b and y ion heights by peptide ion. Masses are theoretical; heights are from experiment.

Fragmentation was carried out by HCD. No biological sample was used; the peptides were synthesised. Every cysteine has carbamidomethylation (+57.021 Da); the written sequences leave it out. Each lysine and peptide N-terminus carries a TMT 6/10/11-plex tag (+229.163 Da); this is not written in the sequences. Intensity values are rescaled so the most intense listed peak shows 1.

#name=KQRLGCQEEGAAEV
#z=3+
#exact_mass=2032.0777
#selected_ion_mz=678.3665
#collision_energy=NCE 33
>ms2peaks
m/z = 858.467; I = 1.00; assignment = b11 2+
m/z = 893.985; I = 0.62; assignment = b12 2+
m/z = 822.948; I = 0.59; assignment = b10 2+
m/z = 118.086; I = 0.35; assignment = y1
m/z = 958.507; I = 0.26; assignment = b13 2+
m/z = 794.438; I = 0.21; assignment = b9 2+
m/z = 729.916; I = 0.16; assignment = b8 2+
m/z = 247.129; I = 0.13; assignment = y2
m/z = 318.166; I = 0.06; assignment = y3
m/z = 665.395; I = 0.06; assignment = b7 2+
m/z = 436.298; I = 0.03; assignment = b3 2+
m/z = 294.218; I = 0.02; assignment = b1 2+
m/z = 492.840; I = 0.02; assignment = b4 2+
m/z = 587.428; I = 0.02; assignment = b1
m/z = 601.366; I = 0.02; assignment = b6 2+
m/z = 389.203; I = 0.01; assignment = y4

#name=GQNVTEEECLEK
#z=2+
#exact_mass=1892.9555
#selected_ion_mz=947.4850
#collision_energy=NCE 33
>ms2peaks
m/z = 376.276; I = 1.00; assignment = y1
m/z = 529.293; I = 0.76; assignment = b3
m/z = 628.362; I = 0.54; assignment = b4
m/z = 1266.609; I = 0.46; assignment = y8
m/z = 858.452; I = 0.41; assignment = b6
m/z = 778.433; I = 0.39; assignment = y4
m/z = 505.318; I = 0.37; assignment = y2
m/z = 987.494; I = 0.36; assignment = b7
m/z = 415.250; I = 0.35; assignment = b2
m/z = 907.476; I = 0.30; assignment = y5
m/z = 1036.518; I = 0.29; assignment = y6
m/z = 729.409; I = 0.28; assignment = b5
m/z = 1116.537; I = 0.28; assignment = b8
m/z = 287.192; I = 0.25; assignment = b1
m/z = 1165.561; I = 0.23; assignment = y7
m/z = 618.402; I = 0.21; assignment = y3
m/z = 1518.694; I = 0.18; assignment = b11
m/z = 1276.568; I = 0.17; assignment = b9
m/z = 1365.677; I = 0.12; assignment = y9
m/z = 1389.652; I = 0.12; assignment = b10

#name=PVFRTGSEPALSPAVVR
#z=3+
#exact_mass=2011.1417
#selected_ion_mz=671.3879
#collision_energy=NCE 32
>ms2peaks
m/z = 552.306; I = 1.00; assignment = b8 2+
m/z = 175.119; I = 0.89; assignment = y1
m/z = 909.552; I = 0.64; assignment = y9
m/z = 541.346; I = 0.40; assignment = y5
m/z = 628.378; I = 0.38; assignment = y6
m/z = 736.409; I = 0.34; assignment = b12 2+
m/z = 820.454; I = 0.30; assignment = b14 2+
m/z = 636.351; I = 0.29; assignment = b10 2+
m/z = 692.893; I = 0.24; assignment = b11 2+
m/z = 741.462; I = 0.20; assignment = y7
m/z = 365.234; I = 0.16; assignment = b4 2+
m/z = 426.291; I = 0.16; assignment = b2
m/z = 455.279; I = 0.16; assignment = y9 2+
m/z = 869.988; I = 0.13; assignment = b15 2+
m/z = 919.522; I = 0.12; assignment = b16 2+
m/z = 271.176; I = 0.11; assignment = y5 2+
m/z = 812.499; I = 0.11; assignment = y8
m/z = 573.360; I = 0.09; assignment = b3
m/z = 600.832; I = 0.09; assignment = b9 2+
m/z = 487.785; I = 0.08; assignment = b7 2+
m/z = 274.187; I = 0.07; assignment = y2
m/z = 444.293; I = 0.05; assignment = y4
m/z = 373.256; I = 0.04; assignment = y3
m/z = 1103.605; I = 0.04; assignment = b8
m/z = 784.935; I = 0.03; assignment = b13 2+
m/z = 843.470; I = 0.03; assignment = y16 2+
m/z = 1038.594; I = 0.03; assignment = y10
m/z = 1182.648; I = 0.03; assignment = y12
m/z = 1283.695; I = 0.03; assignment = y13
m/z = 314.692; I = 0.02; assignment = y6 2+
m/z = 415.758; I = 0.02; assignment = b5 2+
m/z = 793.936; I = 0.02; assignment = y15 2+
m/z = 1125.626; I = 0.02; assignment = y11
m/z = 1271.695; I = 0.02; assignment = b10
m/z = 974.562; I = 0.01; assignment = b7

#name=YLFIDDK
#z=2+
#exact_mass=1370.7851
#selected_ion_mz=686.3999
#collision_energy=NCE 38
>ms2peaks
m/z = 376.276; I = 1.00; assignment = y1
m/z = 393.234; I = 0.91; assignment = b1
m/z = 491.303; I = 0.46; assignment = y2
m/z = 506.318; I = 0.46; assignment = b2
m/z = 653.386; I = 0.30; assignment = b3
m/z = 606.330; I = 0.20; assignment = y3
m/z = 866.482; I = 0.17; assignment = y5
m/z = 881.497; I = 0.15; assignment = b5
m/z = 719.414; I = 0.14; assignment = y4
m/z = 979.566; I = 0.11; assignment = y6
m/z = 996.524; I = 0.11; assignment = b6
m/z = 766.470; I = 0.08; assignment = b4

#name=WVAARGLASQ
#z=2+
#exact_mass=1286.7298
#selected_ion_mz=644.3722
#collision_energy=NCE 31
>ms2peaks
m/z = 416.250; I = 1.00; assignment = b1
m/z = 571.338; I = 0.89; assignment = b9 2+
m/z = 234.108; I = 0.86; assignment = y2
m/z = 147.076; I = 0.59; assignment = y1
m/z = 407.250; I = 0.56; assignment = b5 2+
m/z = 872.495; I = 0.53; assignment = y9
m/z = 515.318; I = 0.45; assignment = b2
m/z = 527.822; I = 0.40; assignment = b8 2+
m/z = 773.426; I = 0.33; assignment = y8
m/z = 586.355; I = 0.23; assignment = b3
m/z = 492.303; I = 0.18; assignment = b7 2+
m/z = 305.146; I = 0.17; assignment = y3
m/z = 657.392; I = 0.13; assignment = b4
m/z = 435.761; I = 0.11; assignment = b6 2+
m/z = 702.389; I = 0.11; assignment = y7
m/z = 631.352; I = 0.06; assignment = y6
m/z = 813.493; I = 0.04; assignment = b5
m/z = 475.251; I = 0.03; assignment = y5
m/z = 983.599; I = 0.03; assignment = b7
m/z = 418.230; I = 0.02; assignment = y4

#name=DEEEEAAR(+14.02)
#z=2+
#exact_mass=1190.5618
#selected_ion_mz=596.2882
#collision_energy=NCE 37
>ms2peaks
m/z = 189.135; I = 1.00; assignment = y1
m/z = 932.405; I = 0.94; assignment = b6
m/z = 861.368; I = 0.77; assignment = b5
m/z = 732.325; I = 0.52; assignment = b4
m/z = 1003.442; I = 0.50; assignment = b7
m/z = 331.209; I = 0.46; assignment = y3
m/z = 847.379; I = 0.46; assignment = y7
m/z = 345.197; I = 0.37; assignment = b1
m/z = 603.282; I = 0.28; assignment = b3
m/z = 460.251; I = 0.21; assignment = y4
m/z = 474.240; I = 0.20; assignment = b2
m/z = 718.337; I = 0.20; assignment = y6
m/z = 589.294; I = 0.19; assignment = y5

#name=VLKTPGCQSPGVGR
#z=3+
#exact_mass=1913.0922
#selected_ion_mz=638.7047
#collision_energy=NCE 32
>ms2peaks
m/z = 450.818; I = 1.00; assignment = b4 2+
m/z = 793.438; I = 0.88; assignment = y13 2+
m/z = 715.416; I = 0.80; assignment = b9 2+
m/z = 1014.479; I = 0.74; assignment = y10
m/z = 792.453; I = 0.48; assignment = b11 2+
m/z = 671.899; I = 0.46; assignment = b8 2+
m/z = 400.294; I = 0.39; assignment = b3 2+
m/z = 329.239; I = 0.37; assignment = b1
m/z = 870.498; I = 0.34; assignment = b13 2+
m/z = 485.283; I = 0.33; assignment = y5
m/z = 175.119; I = 0.28; assignment = y1
m/z = 607.870; I = 0.28; assignment = b7 2+
m/z = 736.896; I = 0.26; assignment = y12 2+
m/z = 841.987; I = 0.19; assignment = b12 2+
m/z = 1115.526; I = 0.19; assignment = y11
m/z = 572.315; I = 0.18; assignment = y6
m/z = 507.743; I = 0.17; assignment = y10 2+
m/z = 527.855; I = 0.17; assignment = b6 2+
m/z = 442.323; I = 0.15; assignment = b2
m/z = 917.426; I = 0.12; assignment = y9
m/z = 700.374; I = 0.11; assignment = y7
m/z = 900.628; I = 0.09; assignment = b4
m/z = 232.140; I = 0.08; assignment = y2
m/z = 860.404; I = 0.08; assignment = y8
m/z = 799.581; I = 0.06; assignment = b3
m/z = 1429.824; I = 0.04; assignment = b9
m/z = 388.230; I = 0.03; assignment = y4
m/z = 558.267; I = 0.03; assignment = y11 2+
m/z = 243.145; I = 0.02; assignment = y5 2+
m/z = 331.209; I = 0.02; assignment = y3
m/z = 763.942; I = 0.02; assignment = b10 2+
m/z = 499.344; I = 0.01; assignment = b5 2+

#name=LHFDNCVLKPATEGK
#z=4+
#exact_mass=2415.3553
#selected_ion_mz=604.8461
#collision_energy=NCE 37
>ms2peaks
m/z = 831.477; I = 1.00; assignment = y6
m/z = 651.413; I = 0.83; assignment = y8 2+
m/z = 480.313; I = 0.60; assignment = b2
m/z = 594.871; I = 0.54; assignment = y7 2+
m/z = 371.708; I = 0.51; assignment = b4 2+
m/z = 508.745; I = 0.48; assignment = b6 2+
m/z = 428.729; I = 0.44; assignment = b5 2+
m/z = 433.297; I = 0.38; assignment = y2
m/z = 700.948; I = 0.32; assignment = y9 2+
m/z = 663.387; I = 0.29; assignment = y4
m/z = 343.254; I = 0.21; assignment = b1
m/z = 562.340; I = 0.21; assignment = y3
m/z = 856.451; I = 0.20; assignment = b5
m/z = 742.409; I = 0.19; assignment = b4
m/z = 734.425; I = 0.16; assignment = y5
m/z = 240.660; I = 0.13; assignment = b2 2+
m/z = 780.963; I = 0.13; assignment = y10 2+
m/z = 376.276; I = 0.11; assignment = y1
m/z = 793.450; I = 0.11; assignment = b9 2+
m/z = 529.302; I = 0.10; assignment = b9 3+
m/z = 627.382; I = 0.09; assignment = b3
m/z = 416.242; I = 0.08; assignment = y6 2+
m/z = 837.984; I = 0.08; assignment = y11 2+
m/z = 314.194; I = 0.06; assignment = b3 2+
m/z = 558.279; I = 0.05; assignment = b7 2+
m/z = 1016.482; I = 0.05; assignment = b6
m/z = 895.498; I = 0.04; assignment = y12 2+
m/z = 1115.551; I = 0.03; assignment = b7
m/z = 1228.635; I = 0.02; assignment = b8

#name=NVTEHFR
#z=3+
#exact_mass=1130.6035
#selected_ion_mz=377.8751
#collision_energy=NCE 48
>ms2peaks
m/z = 344.213; I = 1.00; assignment = b1
m/z = 175.119; I = 0.32; assignment = y1
m/z = 322.187; I = 0.23; assignment = y2
m/z = 443.282; I = 0.13; assignment = b2
m/z = 459.246; I = 0.07; assignment = y3
m/z = 230.127; I = 0.04; assignment = y3 2+
m/z = 544.329; I = 0.02; assignment = b3
m/z = 588.289; I = 0.01; assignment = y4

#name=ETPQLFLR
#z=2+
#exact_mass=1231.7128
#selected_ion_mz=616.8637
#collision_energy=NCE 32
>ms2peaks
m/z = 175.119; I = 1.00; assignment = y1
m/z = 685.372; I = 0.71; assignment = b4
m/z = 798.456; I = 0.71; assignment = b5
m/z = 359.213; I = 0.57; assignment = b1
m/z = 773.467; I = 0.57; assignment = y6
m/z = 874.515; I = 0.57; assignment = y7
m/z = 945.524; I = 0.57; assignment = b6
m/z = 460.260; I = 0.43; assignment = b2
m/z = 1058.608; I = 0.29; assignment = b7

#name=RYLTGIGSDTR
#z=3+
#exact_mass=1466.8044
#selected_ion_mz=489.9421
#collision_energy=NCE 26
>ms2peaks
m/z = 596.830; I = 1.00; assignment = b9 2+
m/z = 276.167; I = 0.53; assignment = y2
m/z = 535.247; I = 0.03; assignment = y5
m/z = 467.290; I = 0.02; assignment = b6 2+
m/z = 647.354; I = 0.02; assignment = b10 2+
m/z = 175.119; I = 0.01; assignment = y1

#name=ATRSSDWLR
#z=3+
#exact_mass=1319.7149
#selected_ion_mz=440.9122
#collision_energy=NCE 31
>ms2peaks
m/z = 424.227; I = 1.00; assignment = b6 2+
m/z = 474.282; I = 0.45; assignment = y3
m/z = 175.119; I = 0.38; assignment = y1
m/z = 517.267; I = 0.30; assignment = b7 2+
m/z = 573.809; I = 0.21; assignment = b8 2+
m/z = 279.682; I = 0.12; assignment = b3 2+
m/z = 763.373; I = 0.12; assignment = y6
m/z = 589.309; I = 0.11; assignment = y4
m/z = 676.341; I = 0.10; assignment = y5
m/z = 288.203; I = 0.07; assignment = y2
m/z = 402.255; I = 0.05; assignment = b2
m/z = 301.207; I = 0.04; assignment = b1
m/z = 323.198; I = 0.03; assignment = b4 2+
m/z = 510.765; I = 0.03; assignment = y8 2+
m/z = 847.447; I = 0.03; assignment = b6
m/z = 1033.526; I = 0.03; assignment = b7
m/z = 366.714; I = 0.02; assignment = b5 2+
m/z = 460.241; I = 0.01; assignment = y7 2+

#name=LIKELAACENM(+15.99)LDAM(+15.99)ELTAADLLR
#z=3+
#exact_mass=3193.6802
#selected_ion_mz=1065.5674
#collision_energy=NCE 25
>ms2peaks
m/z = 988.534; I = 1.00; assignment = b13 2+
m/z = 1219.635; I = 0.80; assignment = y11
m/z = 931.020; I = 0.70; assignment = b12 2+
m/z = 874.478; I = 0.60; assignment = b11 2+
m/z = 743.939; I = 0.40; assignment = b9 2+
m/z = 759.436; I = 0.40; assignment = y7
m/z = 1334.662; I = 0.40; assignment = y12
m/z = 401.287; I = 0.30; assignment = y3
m/z = 563.884; I = 0.30; assignment = b6 2+
m/z = 658.388; I = 0.30; assignment = y6
m/z = 800.960; I = 0.30; assignment = b10 2+
m/z = 1024.052; I = 0.30; assignment = b14 2+
m/z = 1218.633; I = 0.30; assignment = b17 2+
m/z = 175.119; I = 0.20; assignment = y1
m/z = 516.314; I = 0.20; assignment = y4
m/z = 587.351; I = 0.20; assignment = y5
m/z = 599.402; I = 0.20; assignment = b7 2+
m/z = 679.418; I = 0.20; assignment = b8 2+
m/z = 872.520; I = 0.20; assignment = y8
m/z = 1001.563; I = 0.20; assignment = y9
m/z = 1097.570; I = 0.20; assignment = b15 2+
m/z = 1148.598; I = 0.20; assignment = y10
m/z = 1162.091; I = 0.20; assignment = b16 2+
m/z = 1269.157; I = 0.20; assignment = b18 2+
m/z = 1304.675; I = 0.20; assignment = b19 2+
m/z = 1397.708; I = 0.20; assignment = b21 2+
m/z = 471.823; I = 0.10; assignment = b4 2+
m/z = 528.365; I = 0.10; assignment = b5 2+
m/z = 1126.760; I = 0.10; assignment = b6
m/z = 1197.797; I = 0.10; assignment = b7
m/z = 1340.194; I = 0.10; assignment = b20 2+
m/z = 1447.746; I = 0.10; assignment = y13

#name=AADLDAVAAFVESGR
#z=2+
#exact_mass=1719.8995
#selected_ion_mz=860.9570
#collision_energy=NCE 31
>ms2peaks
m/z = 487.271; I = 1.00; assignment = b3
m/z = 715.382; I = 0.60; assignment = b5
m/z = 301.207; I = 0.40; assignment = b1
m/z = 319.172; I = 0.40; assignment = y3
m/z = 1006.532; I = 0.30; assignment = y10
m/z = 372.244; I = 0.20; assignment = b2
m/z = 786.419; I = 0.20; assignment = b6
m/z = 836.426; I = 0.20; assignment = y8
m/z = 885.488; I = 0.20; assignment = b7
m/z = 1234.643; I = 0.20; assignment = y12
m/z = 175.119; I = 0.10; assignment = y1
m/z = 600.355; I = 0.10; assignment = b4
m/z = 956.525; I = 0.10; assignment = b8
m/z = 1027.562; I = 0.10; assignment = b9